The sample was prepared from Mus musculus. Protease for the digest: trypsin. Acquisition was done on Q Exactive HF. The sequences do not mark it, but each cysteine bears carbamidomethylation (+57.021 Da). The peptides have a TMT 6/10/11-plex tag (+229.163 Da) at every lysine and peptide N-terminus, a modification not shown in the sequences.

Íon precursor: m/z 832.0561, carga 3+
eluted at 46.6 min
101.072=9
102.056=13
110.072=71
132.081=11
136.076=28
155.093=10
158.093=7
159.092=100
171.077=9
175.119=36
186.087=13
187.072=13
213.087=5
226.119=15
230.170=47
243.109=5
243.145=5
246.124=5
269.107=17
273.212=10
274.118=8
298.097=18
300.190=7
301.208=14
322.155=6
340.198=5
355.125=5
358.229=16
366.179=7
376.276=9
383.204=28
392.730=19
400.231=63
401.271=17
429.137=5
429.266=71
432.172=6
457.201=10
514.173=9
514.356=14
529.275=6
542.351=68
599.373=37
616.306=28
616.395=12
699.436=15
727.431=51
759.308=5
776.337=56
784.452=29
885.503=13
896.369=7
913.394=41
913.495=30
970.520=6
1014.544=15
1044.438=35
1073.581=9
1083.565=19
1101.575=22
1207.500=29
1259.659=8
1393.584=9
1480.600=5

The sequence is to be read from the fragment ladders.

With m/z 832.0561 and charge 3+, the precursor has a neutral mass of 2493.146 Da.

Reading the y ions from the C-terminus, with water plus a proton (19.018) as the start:
y1 175.119: +156.101 = R
y3 400.231: +225.112 = a gap that fits P + Q (order open)
y4 529.275: +129.044 = E
y5 616.306: +87.031 = S
y6 776.337: +160.031 = C(+57.02)
y7 913.394: +137.057 = H
y8 1044.438: +131.044 = M
y9 1207.500: +163.062 = Y
y10 1393.584: +186.084 = W
y11 1480.600: +87.016 = S
The whole peptide (MH+) lies 1013.55 above the last y ion, matching a stretch that the mass alone does not identify

Stepping through the b ions from the N-terminus, beginning from a proton (1.007):
b1 301.208: +300.201 = A with the terminal +229.16
b2 358.229: +57.021 = G
b3 429.266: +71.037 = A
b4 542.351: +113.085 = L/I
b5 599.373: +57.022 = G
b6 727.431: +128.058 = Q
b7 784.452: +57.021 = G
b8 913.495: +129.043 = E
b9 1014.544: +101.049 = T
b10 1101.575: +87.031 = S

Together the steps give AGALGQGETSWYMHCSE[225.112 Da]R, with each open stretch written as its mass. L = Leu or Ile.

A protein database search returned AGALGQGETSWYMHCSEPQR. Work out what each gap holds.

225.112 Da is PQ, whose residues add up to 225.111.
Calculated mass 2493.137 Da; observed 2493.146 Da.

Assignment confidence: 99%
Assignments: {"immonium Q": 101.072, "immonium E": 102.056, "immonium H": 110.072, "immonium Y": 136.076, "y1-NH3": 158.093, "immonium W": 159.092, "y1": 175.119, "int. GQ": 186.087, "int. GE": 187.072, "int. PQ": 226.119, "tag ion": 230.170, "int. GQG": 243.109, "int. SW-CO": 246.124, "int. MH": 269.107, "a1": 273.212, "int. SW": 274.118, "int. HC": 298.097, "b1": 301.208, "b2": 358.229, "y3-NH3": 383.204, "y3": 400.231, "a3": 401.271, "int. MHC": 429.137, "b3": 429.266, "int. YMH": 432.172, "y7++": 457.201, "int. HCSE": 514.173, "a4": 514.356, "y4": 529.275, "b4": 542.351, "b5": 599.373, "y5": 616.306, "a6": 699.436, "b6": 727.431, "y6-NH3": 759.308, "y6": 776.337, "b7": 784.452, "a8": 885.503, "y7-NH3": 896.369, "y7": 913.394, "b8": 913.495, "b9": 1014.544, "y8": 1044.438, "a10": 1073.581, "b10-H2O": 1083.565, "b10": 1101.575, "y9": 1207.500, "y10": 1393.584, "y11": 1480.600}